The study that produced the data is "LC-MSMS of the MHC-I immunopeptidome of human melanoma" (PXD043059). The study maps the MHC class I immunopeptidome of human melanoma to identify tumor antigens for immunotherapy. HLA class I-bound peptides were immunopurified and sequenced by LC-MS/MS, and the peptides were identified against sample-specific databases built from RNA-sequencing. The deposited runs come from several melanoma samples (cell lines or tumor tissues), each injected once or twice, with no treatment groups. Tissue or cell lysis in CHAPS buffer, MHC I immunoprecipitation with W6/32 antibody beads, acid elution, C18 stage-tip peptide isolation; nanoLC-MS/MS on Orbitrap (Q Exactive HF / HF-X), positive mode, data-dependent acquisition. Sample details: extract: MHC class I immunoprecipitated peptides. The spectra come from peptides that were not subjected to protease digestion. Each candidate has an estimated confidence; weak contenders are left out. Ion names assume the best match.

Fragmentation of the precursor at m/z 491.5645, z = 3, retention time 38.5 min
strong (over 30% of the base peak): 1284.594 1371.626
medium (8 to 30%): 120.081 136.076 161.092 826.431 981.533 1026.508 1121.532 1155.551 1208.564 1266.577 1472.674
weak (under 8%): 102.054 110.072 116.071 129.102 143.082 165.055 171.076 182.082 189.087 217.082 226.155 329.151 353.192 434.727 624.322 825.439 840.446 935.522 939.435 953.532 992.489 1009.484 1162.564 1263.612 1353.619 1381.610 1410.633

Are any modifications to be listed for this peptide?
No modifications to list.

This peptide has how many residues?
12 residues.

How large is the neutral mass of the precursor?
1471.672 Da, found by subtracting 1.00728 from the m/z and multiplying the difference by 3.

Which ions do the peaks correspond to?
182.082 (y1) | 329.151 (y2) | 826.431 (y6) | 1026.508 (y8) | 1155.551 (y9) | 1284.594 (y10) | 1371.626 (y11) | 189.087 (b2) | 1009.484 (y8-NH3) | 1266.577 (y10-H2O) | 1353.619 (y11-H2O) | 171.076 (b2-H2O) | 161.092 (a2) | 1472.674 (precursor) | 217.082 (internal SE) | 102.054 (E immonium) | 120.081 (F immonium) | 136.076 (Y immonium)

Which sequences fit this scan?
TSEEAERRGQFY - high

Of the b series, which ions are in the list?
b2.

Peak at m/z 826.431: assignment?
mz=826.431; ion=y6; description=the last 6 residues (RRGQFY), charge 1+